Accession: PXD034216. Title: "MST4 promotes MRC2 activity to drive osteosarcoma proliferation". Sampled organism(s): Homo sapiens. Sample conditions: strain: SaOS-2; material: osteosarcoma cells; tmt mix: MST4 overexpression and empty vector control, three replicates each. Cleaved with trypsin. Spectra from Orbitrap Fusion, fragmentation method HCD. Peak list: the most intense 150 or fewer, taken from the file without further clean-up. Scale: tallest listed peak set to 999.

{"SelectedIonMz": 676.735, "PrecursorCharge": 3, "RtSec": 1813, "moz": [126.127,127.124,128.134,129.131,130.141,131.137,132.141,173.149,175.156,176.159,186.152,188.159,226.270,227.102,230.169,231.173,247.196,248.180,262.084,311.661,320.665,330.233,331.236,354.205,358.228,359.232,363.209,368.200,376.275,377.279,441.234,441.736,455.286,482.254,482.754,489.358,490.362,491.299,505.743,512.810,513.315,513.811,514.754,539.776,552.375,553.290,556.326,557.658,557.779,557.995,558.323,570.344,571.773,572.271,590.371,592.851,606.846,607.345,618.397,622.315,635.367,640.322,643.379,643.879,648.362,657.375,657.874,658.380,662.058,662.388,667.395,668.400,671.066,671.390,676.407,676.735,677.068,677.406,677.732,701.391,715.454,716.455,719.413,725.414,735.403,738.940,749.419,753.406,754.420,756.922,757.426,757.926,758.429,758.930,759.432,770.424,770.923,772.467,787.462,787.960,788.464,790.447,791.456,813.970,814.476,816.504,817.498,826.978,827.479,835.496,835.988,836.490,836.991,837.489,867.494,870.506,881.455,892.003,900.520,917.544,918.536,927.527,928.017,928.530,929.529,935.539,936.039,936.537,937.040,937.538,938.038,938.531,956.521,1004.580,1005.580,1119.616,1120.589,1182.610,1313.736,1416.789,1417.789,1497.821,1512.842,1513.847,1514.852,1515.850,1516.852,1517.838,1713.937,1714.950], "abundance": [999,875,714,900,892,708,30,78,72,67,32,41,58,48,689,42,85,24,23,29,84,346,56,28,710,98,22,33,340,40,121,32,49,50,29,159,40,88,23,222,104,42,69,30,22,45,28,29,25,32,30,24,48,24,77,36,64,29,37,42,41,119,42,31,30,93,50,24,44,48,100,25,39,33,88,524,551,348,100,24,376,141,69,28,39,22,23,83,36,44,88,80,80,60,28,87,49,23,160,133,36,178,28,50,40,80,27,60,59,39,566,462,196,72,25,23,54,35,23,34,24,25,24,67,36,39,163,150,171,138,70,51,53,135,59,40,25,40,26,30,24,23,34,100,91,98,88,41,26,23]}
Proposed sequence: (tmt)-QPPK(tmt)DSTTPEIK(tmt)
Confidence: almost certain, 99%
Runners-up: none
Modifications: a TMT 6/10/11-plex tag on the N-terminus, a TMT 6/10/11-plex tag on K4 and a TMT 6/10/11-plex tag on K12; Calculated mass: 2027.1871 Da; Intensity explained: 72%; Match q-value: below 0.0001; Precursor neutral mass: 2027.183 Da
Fragment assignments: 126.127 is reporter ion, 129.131 is reporter ion, 130.141 is reporter ion, 127.124 is reporter ion, 128.134 is reporter ion, 358.228 is b1, 131.137 is reporter ion, 230.169 is intact tag, 835.988 is y11++, 677.068 is prec+++ iso1, 676.735 is prec+++, 836.490 is y11++ iso1, 715.454 is y4, 677.406 is prec+++ iso2, 330.233 is a1, 376.275 is y1, 512.810 is b5++, 836.991 is y11++ iso2, 787.462 is y10++, 489.358 is y2, 716.455 is y4 iso1, 1004.580 is y7, 787.960 is y10++ iso1, 441.234 is internal TPEI, 513.315 is b5++ iso1, 667.395 is internal PPK(tmt)D, 359.232 is b1 iso1, 657.375 is b8++, 770.424 is b10++, 816.504 is y5, 837.489 is y11++ iso3, 606.846 is b7++, 1005.580 is y7 iso1, 331.236 is a1 iso1, 657.874 is b8++ iso1, 770.923 is b10++ iso1, 455.286 is b2, 227.102 is internal PE, 231.173 is intact tag iso1, 490.362 is y2 iso1, 1119.616 is y8, 377.279 is y1 iso1, 671.066 is prec-NH3+++, 618.397 is y3, 788.464 is y10++ iso2, 917.544 is y6, 557.995 is y11+++ iso1, 648.362 is b8-H2O++, 132.141 is reporter ion iso1, 557.658 is y11+++, 607.345 is b7++ iso1, 556.326 is b6++, 1313.736 is b8, 668.400 is internal PPK(tmt)D iso1, 570.344 is internal PK(tmt)D, 658.380 is b8++ iso2, 900.520 is y6-NH3, 738.940 is y9++